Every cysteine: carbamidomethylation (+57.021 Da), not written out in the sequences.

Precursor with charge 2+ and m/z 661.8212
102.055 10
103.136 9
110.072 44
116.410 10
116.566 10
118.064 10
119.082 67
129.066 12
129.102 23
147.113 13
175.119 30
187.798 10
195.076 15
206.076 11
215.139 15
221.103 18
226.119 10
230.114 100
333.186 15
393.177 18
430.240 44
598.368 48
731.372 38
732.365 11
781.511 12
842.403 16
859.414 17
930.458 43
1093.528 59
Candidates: {"TQYAQATEPASR": "99%"}
Formula: C55H87N17O21; Bonds covered: 6 of 11; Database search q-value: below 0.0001; Organism: Bordetella bronchiseptica; Precursor neutral mass: 1321.628 Da; Order not shown by the fragments: T1-Q2, A4-Q5, A6-E8, A10-S11
Ions assigned: 102.055 Imm-E, 175.119 y1, 230.114 b2, 333.186 y3, 393.177 b3, 430.240 y4, 731.372 y7, 842.403 y8-NH3, 930.458 y9, 1093.528 y10

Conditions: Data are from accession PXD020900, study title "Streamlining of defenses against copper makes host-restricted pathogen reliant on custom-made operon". The sample was prepared from Bordetella bronchiseptica. Recorded for this sample: material: cells; medium: Stainer-Scholte medium. The peptides come from proteins digested with trypsin. The measurements were made on Q Exactive.